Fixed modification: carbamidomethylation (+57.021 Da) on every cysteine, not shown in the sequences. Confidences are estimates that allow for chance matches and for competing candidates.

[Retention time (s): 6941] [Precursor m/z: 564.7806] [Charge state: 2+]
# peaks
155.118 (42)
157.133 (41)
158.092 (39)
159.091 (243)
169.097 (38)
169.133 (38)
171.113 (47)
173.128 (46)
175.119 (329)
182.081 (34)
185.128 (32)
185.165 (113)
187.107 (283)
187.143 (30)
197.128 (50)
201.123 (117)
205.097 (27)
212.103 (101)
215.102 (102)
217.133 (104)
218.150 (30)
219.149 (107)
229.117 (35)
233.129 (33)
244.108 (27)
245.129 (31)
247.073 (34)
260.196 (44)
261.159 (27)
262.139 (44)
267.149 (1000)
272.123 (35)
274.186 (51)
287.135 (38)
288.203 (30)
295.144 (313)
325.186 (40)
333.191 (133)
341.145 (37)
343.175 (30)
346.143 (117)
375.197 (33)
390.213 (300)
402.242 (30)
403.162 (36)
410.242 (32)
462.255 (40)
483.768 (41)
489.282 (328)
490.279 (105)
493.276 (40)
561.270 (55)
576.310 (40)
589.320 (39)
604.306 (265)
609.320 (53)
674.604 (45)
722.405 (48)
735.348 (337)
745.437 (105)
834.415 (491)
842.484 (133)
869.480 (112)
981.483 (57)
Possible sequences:
1) FFVMDVGWK	99%
Modified residues: none; Theoretical neutral mass: 1127.5474 Da; Bonds covered: 7 of 8; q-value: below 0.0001; From protein: Peptide deformylase (def-2, Q5LNI6); Location: 56-64; Taxon: Ruegeria pomeroyi; Order not shown by the fragments: W8-K9
Annotated peaks:
267.149 a2
834.415 y7
735.348 y6
489.282 y4
295.144 b2
390.213 y3
187.107 int DV-CO
604.306 y5
159.091 W immonium
333.191 y2
346.143 int VMD
215.102 int DV
981.483 y8
403.162 int MDVG
272.123 int DVG
247.073 int MD
343.175 int VGW
244.108 int GW

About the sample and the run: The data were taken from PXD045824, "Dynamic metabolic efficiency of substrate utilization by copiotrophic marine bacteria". Species listed for the study: Alteromonas macleodii and Ruegeria pomeroyi DSS-3. Recorded for this sample: strain: DSS-3; material: cells; medium: acetate. Digestion was done with trypsin. Acquisition instrument: Orbitrap Fusion.